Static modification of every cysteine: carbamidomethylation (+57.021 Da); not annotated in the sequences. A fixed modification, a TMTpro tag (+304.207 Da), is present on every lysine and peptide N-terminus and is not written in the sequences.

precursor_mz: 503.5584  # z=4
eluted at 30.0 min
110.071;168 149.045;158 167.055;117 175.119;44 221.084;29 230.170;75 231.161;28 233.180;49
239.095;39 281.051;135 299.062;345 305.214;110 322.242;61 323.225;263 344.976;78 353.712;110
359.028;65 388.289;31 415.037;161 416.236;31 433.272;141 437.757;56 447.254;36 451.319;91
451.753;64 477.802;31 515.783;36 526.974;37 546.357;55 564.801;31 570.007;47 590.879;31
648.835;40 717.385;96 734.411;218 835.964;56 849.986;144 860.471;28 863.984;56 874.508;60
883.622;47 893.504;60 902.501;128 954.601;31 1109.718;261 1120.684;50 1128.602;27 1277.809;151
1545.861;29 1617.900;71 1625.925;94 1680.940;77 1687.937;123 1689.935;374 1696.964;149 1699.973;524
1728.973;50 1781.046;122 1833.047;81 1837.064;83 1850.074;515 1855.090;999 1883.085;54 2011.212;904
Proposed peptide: RGSEPAPEKK (confidence 0.90)
Modifications: only the fixed ones; Molecular formula: C70[13C]21H154N18[15N]6O25; Calculated mass: 2010.2044 Da; Cleavages seen: 6 of 9; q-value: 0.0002; Stretches of unproven order: G2-E4, P7-E8
Explained peaks:
110.071;168[unassigned] 149.045;158[unassigned] 167.055;117[unassigned] 175.119;44[unassigned] 221.084;29[unassigned] 230.170;75[unassigned] 231.161;28[b_1++] 233.180;49[unassigned]
239.095;39[unassigned] 281.051;135[unassigned] 299.062;345[unassigned] 305.214;110[whole tag] 322.242;61[unassigned] 323.225;263[unassigned] 344.976;78[unassigned] 353.712;110[unassigned]
359.028;65[unassigned] 388.289;31[unassigned] 415.037;161[unassigned] 416.236;31[b_5++] 433.272;141[unassigned] 437.757;56[unassigned] 447.254;36[unassigned] 451.319;91[y_1]
451.753;64[b_6++] 477.802;31[unassigned] 515.783;36[unassigned] 526.974;37[unassigned] 546.357;55[y_4-H2O++] 564.801;31[b_8++] 570.007;47[unassigned] 590.879;31[y_5++]
648.835;40[unassigned] 717.385;96[b_4-NH3] 734.411;218[b_4] 835.964;56[unassigned] 849.986;144[unassigned] 860.471;28[unassigned] 863.984;56[unassigned] 874.508;60[a_6]
883.622;47[y_2] 893.504;60[unassigned] 902.501;128[b_6] 954.601;31[unassigned] 1109.718;261[y_4] 1120.684;50[unassigned] 1128.602;27[b_8] 1277.809;151[y_6]
1545.861;29[unassigned] 1617.900;71[unassigned] 1625.925;94[unassigned] 1680.940;77[unassigned] 1687.937;123[unassigned] 1689.935;374[unassigned] 1696.964;149[unassigned] 1699.973;524[unassigned]
1728.973;50[unassigned] 1781.046;122[unassigned] 1833.047;81[unassigned] 1837.064;83[unassigned] 1850.074;515[unassigned] 1855.090;999[unassigned] 1883.085;54[unassigned] 2011.212;904[parent]

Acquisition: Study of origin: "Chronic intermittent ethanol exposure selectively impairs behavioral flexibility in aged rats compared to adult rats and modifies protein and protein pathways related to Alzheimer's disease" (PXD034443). The biological material was derived from Rattus norvegicus. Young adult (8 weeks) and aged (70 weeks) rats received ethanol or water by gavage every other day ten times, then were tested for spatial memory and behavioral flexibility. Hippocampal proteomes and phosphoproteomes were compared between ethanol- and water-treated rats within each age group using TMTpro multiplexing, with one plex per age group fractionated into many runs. Sample details: material: hippocampus; time: young adult (8 weeks old at start); tmt mix: ethanol gavage and water gavage rats; fraction: 5. The proteins underwent trypsin digestion. Recorded on Q Exactive HF.